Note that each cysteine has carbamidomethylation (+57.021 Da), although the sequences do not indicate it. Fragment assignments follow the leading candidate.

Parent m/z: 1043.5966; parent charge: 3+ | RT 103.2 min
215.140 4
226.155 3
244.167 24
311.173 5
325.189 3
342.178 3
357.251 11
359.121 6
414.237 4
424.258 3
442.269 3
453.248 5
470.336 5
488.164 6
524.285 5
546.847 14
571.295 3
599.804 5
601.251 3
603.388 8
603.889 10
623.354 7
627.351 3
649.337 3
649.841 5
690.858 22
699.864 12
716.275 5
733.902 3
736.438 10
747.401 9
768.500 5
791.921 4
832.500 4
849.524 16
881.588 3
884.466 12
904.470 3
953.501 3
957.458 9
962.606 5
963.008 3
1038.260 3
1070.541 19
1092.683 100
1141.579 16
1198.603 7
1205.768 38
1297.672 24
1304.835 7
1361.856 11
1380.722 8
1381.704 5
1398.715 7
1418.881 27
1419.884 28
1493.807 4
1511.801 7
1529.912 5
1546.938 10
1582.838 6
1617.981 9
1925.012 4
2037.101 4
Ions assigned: int(IT) at 215.140, y2-H2O at 226.155, y2 at 244.167, int(LPN) at 325.189, int(QGGV) at 342.178, y3 at 357.251, b3 at 359.121, int(TIAQ) at 414.237, int(VLPN) at 424.258, int(PNIQ) at 453.248, y4 at 470.336, b4 at 488.164, int(PNIQA) at 524.285, y10++ at 546.847, b5 at 601.251, y11++ at 603.388, y11++ isotope at 603.889, int(PNIQAV) at 623.354, b12++ at 649.337, b12++ isotope at 649.841, b13-H2O++ at 690.858, b13++ at 699.864, b6 at 716.275, b14-H2O++ at 747.401, y7 at 768.500, b15++ at 791.921, y8 at 881.588, b17++ at 884.466, b18-NH3++ at 904.470, b19-H2O++ at 953.501, b8 at 957.458, b9 at 1070.541, y10 at 1092.683, y11 at 1205.768, b12 at 1297.672, y12 at 1304.835, y13 at 1361.856, b13 at 1398.715, y14 at 1418.881, y14 isotope at 1419.884, b14 at 1511.801, y15-NH3 at 1529.912, y15 at 1546.938, b15 at 1582.838, y16 at 1617.981, b20 at 2037.101
Potential peptides:
1) NDEELN(deam)KLLGGITIAQGGVLPNIQAVLLPK	0.99
PTMs: deamidation on N6
Molecular formula: C140H238N36O44
Calculated monoisotopic mass: 3127.7493 Da
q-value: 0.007

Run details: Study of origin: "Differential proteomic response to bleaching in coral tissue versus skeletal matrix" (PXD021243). Conditions of this sample: organism: Montipora capitata; material: skeletal matrix; treatment: non-bleached. Enzyme used for proteolysis: trypsin. The spectra come from Q Exactive, and fragmentation was by HCD.